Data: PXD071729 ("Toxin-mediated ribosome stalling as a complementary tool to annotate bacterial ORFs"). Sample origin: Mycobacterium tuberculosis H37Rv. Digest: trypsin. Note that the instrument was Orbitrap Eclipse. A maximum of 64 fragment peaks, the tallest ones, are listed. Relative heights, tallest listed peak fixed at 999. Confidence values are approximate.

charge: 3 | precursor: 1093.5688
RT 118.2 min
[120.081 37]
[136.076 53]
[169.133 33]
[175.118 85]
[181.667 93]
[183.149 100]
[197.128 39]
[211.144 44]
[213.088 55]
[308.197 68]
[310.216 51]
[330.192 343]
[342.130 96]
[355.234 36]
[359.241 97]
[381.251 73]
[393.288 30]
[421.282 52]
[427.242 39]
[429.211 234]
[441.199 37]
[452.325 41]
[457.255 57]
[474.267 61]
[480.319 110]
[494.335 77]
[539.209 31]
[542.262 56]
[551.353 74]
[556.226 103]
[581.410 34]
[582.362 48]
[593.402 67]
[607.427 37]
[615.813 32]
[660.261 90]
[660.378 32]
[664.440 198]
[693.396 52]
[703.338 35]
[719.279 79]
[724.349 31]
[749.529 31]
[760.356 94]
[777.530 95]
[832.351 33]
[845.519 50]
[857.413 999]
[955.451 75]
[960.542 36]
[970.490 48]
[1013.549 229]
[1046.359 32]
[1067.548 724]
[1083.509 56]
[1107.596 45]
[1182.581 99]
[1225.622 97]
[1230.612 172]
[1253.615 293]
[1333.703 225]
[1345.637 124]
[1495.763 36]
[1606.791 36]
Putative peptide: TDDRGDPVVQVAPPLISGQPEFDTIETILR
Estimated probability: 90%
Mods: none | Formula: C144H232N38O49 | Calculated monoisotopic mass: 3277.6830 Da | Error: +0.5 ppm | Intensity explained: 24% | Cleavages seen: 10 of 29 | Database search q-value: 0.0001 | Species: Mycobacterium tuberculosis | Observed mass: 3277.685 Da | Order not shown by the fragments: T1-D6, P7-V9, P13-Q19, P20-E21, T24-L29
Fragment ions:
[120.081 37] [imm(F)]
[136.076 53] [?]
[169.133 33] [?]
[175.118 85] [y1]
[181.667 93] [?]
[183.149 100] [?]
[197.128 39] [?]
[211.144 44] [?]
[213.088 55] [?]
[308.197 68] [internal PPL]
[310.216 51] [?]
[330.192 343] [?]
[342.130 96] [?]
[355.234 36] [?]
[359.241 97] [?]
[381.251 73] [?]
[393.288 30] [?]
[421.282 52] [internal PPLI]
[427.242 39] [?]
[429.211 234] [?]
[441.199 37] [?]
[452.325 41] [?]
[457.255 57] [?]
[474.267 61] [?]
[480.319 110] [?]
[494.335 77] [?]
[539.209 31] [?]
[542.262 56] [b10^2]
[551.353 74] [?]
[556.226 103] [?]
[581.410 34] [?]
[582.362 48] [?]
[593.402 67] [?]
[607.427 37] [?]
[615.813 32] [?]
[660.261 90] [b6]
[660.378 32] [?]
[664.440 198] [?]
[693.396 52] [?]
[703.338 35] [?]
[719.279 79] [?]
[724.349 31] [?]
[749.529 31] [?]
[760.356 94] [?]
[777.530 95] [?]
[832.351 33] [?]
[845.519 50] [y7]
[857.413 999] [?]
[955.451 75] [b9]
[960.542 36] [y8]
[970.490 48] [?]
[1013.549 229] [y18^2]
[1046.359 32] [?]
[1067.548 724] [?]
[1083.509 56] [b10]
[1107.596 45] [y9]
[1182.581 99] [b11]
[1225.622 97] [a12]
[1230.612 172] [?]
[1253.615 293] [b12]
[1333.703 225] [y11]
[1345.637 124] [?]
[1495.763 36] [?]
[1606.791 36] [?]
Looks chimeric with: LGIPVIAILDTNC[+57.0215]DPDEVDYPIPGNDDAIR (3+), giving y3 359.241, b4 381.251, y4 474.267, b5 480.319, b6 593.402, b7 664.440, y6 703.338, y7 760.356, b8 777.530, y8 857.413, y10 1067.548, y11 1230.612, y12 1345.637